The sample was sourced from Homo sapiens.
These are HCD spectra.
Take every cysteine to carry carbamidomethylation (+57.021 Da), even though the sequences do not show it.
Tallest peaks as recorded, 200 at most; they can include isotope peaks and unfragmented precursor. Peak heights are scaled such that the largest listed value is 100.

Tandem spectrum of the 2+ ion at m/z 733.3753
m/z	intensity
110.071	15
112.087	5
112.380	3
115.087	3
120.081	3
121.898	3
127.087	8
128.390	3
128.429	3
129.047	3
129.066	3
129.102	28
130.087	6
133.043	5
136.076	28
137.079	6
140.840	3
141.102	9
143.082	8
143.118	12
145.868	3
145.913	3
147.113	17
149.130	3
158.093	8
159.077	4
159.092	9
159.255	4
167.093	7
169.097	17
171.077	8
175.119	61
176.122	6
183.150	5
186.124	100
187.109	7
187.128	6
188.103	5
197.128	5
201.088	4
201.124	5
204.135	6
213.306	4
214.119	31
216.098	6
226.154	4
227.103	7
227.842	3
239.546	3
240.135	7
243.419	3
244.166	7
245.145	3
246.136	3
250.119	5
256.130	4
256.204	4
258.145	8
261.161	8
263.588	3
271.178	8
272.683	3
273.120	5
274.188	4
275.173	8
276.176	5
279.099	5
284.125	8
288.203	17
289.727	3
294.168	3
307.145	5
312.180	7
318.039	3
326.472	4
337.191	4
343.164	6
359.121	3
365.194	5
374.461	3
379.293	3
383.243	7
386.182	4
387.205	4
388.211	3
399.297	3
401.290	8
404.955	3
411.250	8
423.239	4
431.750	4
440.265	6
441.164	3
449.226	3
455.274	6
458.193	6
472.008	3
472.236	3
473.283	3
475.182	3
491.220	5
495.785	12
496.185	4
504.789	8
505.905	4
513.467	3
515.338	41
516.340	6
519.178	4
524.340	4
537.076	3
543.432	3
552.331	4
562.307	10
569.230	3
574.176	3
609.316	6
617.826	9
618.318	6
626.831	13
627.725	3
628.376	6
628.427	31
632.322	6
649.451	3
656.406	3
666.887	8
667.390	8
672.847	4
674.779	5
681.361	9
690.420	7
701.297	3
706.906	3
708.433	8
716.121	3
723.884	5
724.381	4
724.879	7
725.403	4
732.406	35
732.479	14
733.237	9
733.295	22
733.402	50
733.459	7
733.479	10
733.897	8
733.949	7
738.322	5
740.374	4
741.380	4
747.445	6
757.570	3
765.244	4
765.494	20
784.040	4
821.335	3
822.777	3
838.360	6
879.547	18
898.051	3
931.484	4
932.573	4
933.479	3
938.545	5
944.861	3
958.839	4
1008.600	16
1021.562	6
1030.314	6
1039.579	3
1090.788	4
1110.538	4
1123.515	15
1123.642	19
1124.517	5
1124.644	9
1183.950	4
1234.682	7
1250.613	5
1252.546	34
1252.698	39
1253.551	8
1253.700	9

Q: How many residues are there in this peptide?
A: 12 residues.

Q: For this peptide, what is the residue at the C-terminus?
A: Arginine, R.

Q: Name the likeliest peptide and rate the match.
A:
1. NVEDENHINIIR: high

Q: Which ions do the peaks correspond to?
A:
ion	m/z
y1	175.119
y2	288.203
y3	401.290
y4	515.338
y5	628.427
y6^2	383.243
y7^2	440.265
y8^2	504.789
y9^2	562.307
y10^2	626.831
b2	214.119
b3	343.164
b4	458.193
y1-NH3	158.093
y2-NH3	271.178
y7-NH3^2	431.750
y8-H2O^2	495.785
y10-H2O^2	617.826
y10-NH3^2	618.318
b4-NH3	441.164
b5-H2O	569.230
a2	186.124
prec-NH3^2	724.879
DEN internal	359.121
NHI internal	365.194
DENH internal	496.185
H immonium	110.071
R-NH3 immonium	112.087
y1 isotope	176.122
a2 isotope	187.128
y4 isotope	516.340